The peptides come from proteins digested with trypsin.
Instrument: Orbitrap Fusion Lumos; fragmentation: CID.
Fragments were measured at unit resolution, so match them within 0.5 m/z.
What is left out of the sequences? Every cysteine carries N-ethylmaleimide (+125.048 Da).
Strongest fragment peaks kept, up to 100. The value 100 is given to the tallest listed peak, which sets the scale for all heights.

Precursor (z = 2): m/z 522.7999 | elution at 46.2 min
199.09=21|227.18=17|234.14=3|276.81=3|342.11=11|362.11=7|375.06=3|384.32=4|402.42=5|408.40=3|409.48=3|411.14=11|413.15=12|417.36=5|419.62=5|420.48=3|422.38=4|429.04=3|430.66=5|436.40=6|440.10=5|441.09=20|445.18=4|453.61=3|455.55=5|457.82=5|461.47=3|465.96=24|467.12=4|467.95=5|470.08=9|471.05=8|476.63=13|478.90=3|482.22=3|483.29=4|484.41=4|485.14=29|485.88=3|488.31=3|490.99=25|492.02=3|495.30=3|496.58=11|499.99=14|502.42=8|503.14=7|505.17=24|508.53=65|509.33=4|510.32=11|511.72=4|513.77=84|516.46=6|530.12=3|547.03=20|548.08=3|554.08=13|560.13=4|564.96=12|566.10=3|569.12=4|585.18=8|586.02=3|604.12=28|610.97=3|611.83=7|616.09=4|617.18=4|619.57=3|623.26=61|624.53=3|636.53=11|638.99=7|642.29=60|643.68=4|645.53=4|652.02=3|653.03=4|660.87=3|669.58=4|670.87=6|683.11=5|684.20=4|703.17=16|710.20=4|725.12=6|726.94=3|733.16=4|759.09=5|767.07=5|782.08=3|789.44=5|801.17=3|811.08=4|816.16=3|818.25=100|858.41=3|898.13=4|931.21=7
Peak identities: {"y(3)+": 362.11, "y(4)+": 490.99, "y(5)+": 604.12, "y(6)+": 703.17, "y(7)+": 818.25, "b(2)+": 227.18, "b(3)+": 342.11, "b(4)+": 441.09, "b(5)+": 554.08, "a(2)+": 199.09, "a(4)+": 413.15, "parent-H2O++": 513.77, "y(4)+ M+1": 492.02}
Peptide: LLDVLEQSK, 99%
Mods: none
Calculated mass: 1043.5863 Da
Error: -1.0 ppm
Explained intensity: 35%